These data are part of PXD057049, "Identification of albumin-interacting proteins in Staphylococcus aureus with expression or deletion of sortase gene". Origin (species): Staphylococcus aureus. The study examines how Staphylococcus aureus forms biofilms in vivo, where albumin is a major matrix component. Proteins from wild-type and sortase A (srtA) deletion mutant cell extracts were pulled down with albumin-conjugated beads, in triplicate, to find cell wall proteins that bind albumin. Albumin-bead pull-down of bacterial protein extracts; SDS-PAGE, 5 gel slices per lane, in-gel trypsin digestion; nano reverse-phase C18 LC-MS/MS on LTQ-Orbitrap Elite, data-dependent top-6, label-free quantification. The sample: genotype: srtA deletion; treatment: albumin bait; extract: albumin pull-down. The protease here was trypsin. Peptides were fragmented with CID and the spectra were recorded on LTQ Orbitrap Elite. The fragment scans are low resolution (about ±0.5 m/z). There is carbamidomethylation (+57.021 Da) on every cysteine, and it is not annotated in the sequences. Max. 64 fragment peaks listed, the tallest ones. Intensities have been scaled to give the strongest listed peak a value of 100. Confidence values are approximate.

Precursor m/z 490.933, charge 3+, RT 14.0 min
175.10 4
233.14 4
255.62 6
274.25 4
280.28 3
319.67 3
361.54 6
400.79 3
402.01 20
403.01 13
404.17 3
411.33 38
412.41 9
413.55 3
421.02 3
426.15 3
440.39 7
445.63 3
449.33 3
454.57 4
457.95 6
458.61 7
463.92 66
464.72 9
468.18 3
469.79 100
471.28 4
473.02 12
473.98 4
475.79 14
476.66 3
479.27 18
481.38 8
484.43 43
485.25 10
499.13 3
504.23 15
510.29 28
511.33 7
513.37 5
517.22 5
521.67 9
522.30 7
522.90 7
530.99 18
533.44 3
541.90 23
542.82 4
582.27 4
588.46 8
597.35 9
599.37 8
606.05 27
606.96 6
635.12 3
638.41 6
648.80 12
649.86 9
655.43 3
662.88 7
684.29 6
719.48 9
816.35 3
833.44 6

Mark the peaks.
y1 (175.10), y2 (274.25), y3 (411.33), y4 (510.29), y5 (638.41), y9++ (484.43), y10++ (541.90), y11++ (606.05), b4 (504.23), b7 (719.48), b8 (833.44), b9++ (481.38), b10++ (530.99), b11++ (599.37), b12++ (648.80), a2 (233.14), y4 M+1 (511.33)

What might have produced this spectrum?
M(ox)LKDSGANKVHVR, probability 0.99

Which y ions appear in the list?
y1, y2, y3, y4, y5, y9, y10 and y11.